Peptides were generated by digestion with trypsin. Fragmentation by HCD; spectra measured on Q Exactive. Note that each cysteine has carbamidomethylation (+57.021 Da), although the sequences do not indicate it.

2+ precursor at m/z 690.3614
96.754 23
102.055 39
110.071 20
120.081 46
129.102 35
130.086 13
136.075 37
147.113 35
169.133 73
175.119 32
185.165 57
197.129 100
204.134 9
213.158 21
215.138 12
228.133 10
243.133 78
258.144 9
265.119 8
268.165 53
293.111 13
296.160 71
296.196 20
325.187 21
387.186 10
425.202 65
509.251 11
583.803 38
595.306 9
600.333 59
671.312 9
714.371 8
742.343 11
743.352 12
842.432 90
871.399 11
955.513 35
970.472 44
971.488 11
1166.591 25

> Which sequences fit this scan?
(-17.03)-QAIELGANPVQEK, almost certain

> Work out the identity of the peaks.
y8 842.432, b3 296.160, b4 425.202, y5 600.333, a3 268.165, immonium E 102.055, y1-18 129.102, y1 147.113, y9 955.513, internal PVQ 325.187, y1-17 130.086, y3-17 387.186, b6 595.306, y2-18 258.144, y6 714.371

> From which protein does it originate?
SEC7 domain-containing protein (TRIADDRAFT_36208, B3S0X5, Trichoplax adhaerens), residues 600 to 612.